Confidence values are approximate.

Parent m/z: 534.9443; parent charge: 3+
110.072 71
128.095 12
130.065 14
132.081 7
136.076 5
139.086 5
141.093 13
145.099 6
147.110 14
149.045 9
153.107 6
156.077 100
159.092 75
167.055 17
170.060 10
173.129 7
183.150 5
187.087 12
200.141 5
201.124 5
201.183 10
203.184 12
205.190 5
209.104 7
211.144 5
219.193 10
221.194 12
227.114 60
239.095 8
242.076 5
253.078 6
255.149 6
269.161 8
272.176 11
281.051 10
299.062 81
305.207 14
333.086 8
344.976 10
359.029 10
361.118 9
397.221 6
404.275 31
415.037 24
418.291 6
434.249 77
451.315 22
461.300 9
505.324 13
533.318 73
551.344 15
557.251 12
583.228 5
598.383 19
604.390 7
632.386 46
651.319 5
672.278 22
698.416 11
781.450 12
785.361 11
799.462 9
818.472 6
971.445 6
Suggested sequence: (+304.21)-EVVWIDC(+57.02)GIHA (99%)
Mods: an iTRAQ 8-plex tag on the N-terminus and carbamidomethylation on C7; Elemental formula: C65[13C]7H111N18[15N]O20S; Cleavages seen: 8 of 10; Protein match: Carboxypeptidase A2-like (C7M84_015306, A0A423U9K3); Protein positions: 196-206; Taxon: Penaeus vannamei; Observed mass: 1601.811 Da; Order not fixed by the main ion series: G8-I9, H10-A11
Fragment annotation:
- y2, 227.114
- y4, 397.221
- y5, 557.251
- y6, 672.278
- y7, 785.361
- y8, 971.445
- b1, 434.249
- b2, 533.318
- b3, 632.386
- b4, 818.472
- y2-H2O, 209.104
- a2, 505.324
- a3, 604.390
- int DC(+57.02)G, 333.086
- immonium H, 110.072
- immonium W, 159.092

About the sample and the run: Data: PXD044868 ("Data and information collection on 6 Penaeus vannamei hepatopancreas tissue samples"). The sample material stems from Penaeus vannamei. Conditions of this sample: material: hepatopancreas; treatment: white spot syndrome virus infection; time: 12 h post infection. The sample was digested using trypsin. Data acquired on Q Exactive HF.